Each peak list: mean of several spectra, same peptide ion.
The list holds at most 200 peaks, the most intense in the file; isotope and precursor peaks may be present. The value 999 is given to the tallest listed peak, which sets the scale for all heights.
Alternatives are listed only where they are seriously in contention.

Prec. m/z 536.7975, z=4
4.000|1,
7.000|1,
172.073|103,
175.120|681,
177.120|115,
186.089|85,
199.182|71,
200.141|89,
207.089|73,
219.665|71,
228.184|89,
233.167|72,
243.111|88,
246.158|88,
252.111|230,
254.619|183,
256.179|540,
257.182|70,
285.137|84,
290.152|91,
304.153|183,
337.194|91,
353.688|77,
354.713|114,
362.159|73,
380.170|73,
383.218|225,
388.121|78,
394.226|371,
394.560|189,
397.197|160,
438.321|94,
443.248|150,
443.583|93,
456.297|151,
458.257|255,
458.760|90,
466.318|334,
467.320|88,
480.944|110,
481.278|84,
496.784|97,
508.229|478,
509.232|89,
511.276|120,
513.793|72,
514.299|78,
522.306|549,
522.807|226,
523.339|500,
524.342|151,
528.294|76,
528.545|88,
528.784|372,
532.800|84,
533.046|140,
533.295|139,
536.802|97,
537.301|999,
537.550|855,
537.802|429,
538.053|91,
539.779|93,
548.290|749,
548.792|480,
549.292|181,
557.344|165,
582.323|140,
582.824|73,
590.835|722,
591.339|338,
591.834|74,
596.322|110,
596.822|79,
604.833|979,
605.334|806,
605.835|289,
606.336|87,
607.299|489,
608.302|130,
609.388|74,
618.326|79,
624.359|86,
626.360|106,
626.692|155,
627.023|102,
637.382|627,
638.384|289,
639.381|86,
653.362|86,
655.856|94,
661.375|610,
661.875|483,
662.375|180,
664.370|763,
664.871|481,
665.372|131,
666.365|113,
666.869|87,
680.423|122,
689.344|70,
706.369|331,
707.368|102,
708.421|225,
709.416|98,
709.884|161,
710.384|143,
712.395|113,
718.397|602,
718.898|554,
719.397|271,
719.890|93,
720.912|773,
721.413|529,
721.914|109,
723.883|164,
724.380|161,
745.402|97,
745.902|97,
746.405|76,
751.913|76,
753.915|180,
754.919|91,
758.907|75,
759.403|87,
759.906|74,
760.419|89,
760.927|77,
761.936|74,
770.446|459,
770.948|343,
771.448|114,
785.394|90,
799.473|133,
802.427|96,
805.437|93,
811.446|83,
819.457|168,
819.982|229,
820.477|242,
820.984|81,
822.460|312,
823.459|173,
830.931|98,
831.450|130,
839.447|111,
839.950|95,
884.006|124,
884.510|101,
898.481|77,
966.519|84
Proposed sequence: RVPLGNAN[Deamidated]LIGREELQHAR (prob. 0.70) or RVPLGN[Deamidated]ANLIGREELQHAR (prob. 0.25)
Too few site-determining ions to place the modification firmly.
Source protein: Multidrug export protein EmrA (emrA, P27303) | Location: 146-164 | Taxon: Escherichia coli
Peak labels under the best match:
175.120 → y1
177.120 → b3²⁺
228.184 → a2
243.111 → GNA internal
246.158 → y2
256.179 → b2
257.182 → b2 isotope
354.713 → b7²⁺
383.218 → y3
438.321 → a4
466.318 → b4
467.320 → b4 isotope
511.276 → y4
523.339 → b5
524.342 → b5 isotope
536.802 → precursor⁴⁺
539.779 → y9-NH3²⁺
548.290 → y9²⁺
548.792 → y9²⁺ isotope
549.292 → y9²⁺ 2nd isotope
596.322 → y10-NH3²⁺
596.822 → y10-NH3²⁺ isotope
604.833 → y10²⁺
605.334 → y10²⁺ isotope
605.835 → y10²⁺ 2nd isotope
606.336 → y10²⁺ 3rd isotope
609.388 → a6
624.359 → y5
637.382 → b6
638.384 → b6 isotope
639.381 → b6 2nd isotope
661.375 → y11²⁺
661.875 → y11²⁺ isotope
662.375 → y11²⁺ 2nd isotope
680.423 → a7
708.421 → b7
709.416 → b7 isotope
709.884 → y12-H2O²⁺
710.384 → y12-H2O²⁺ isotope
745.402 → y13-H2O²⁺
745.902 → y13-H2O²⁺ isotope
746.405 → y13-H2O²⁺ 2nd isotope
751.913 → b14-H2O²⁺
802.427 → y14-H2O²⁺
805.437 → b8-H2O
830.931 → y15-H2O²⁺

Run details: Derived from Escherichia coli. The fragments were produced by HCD.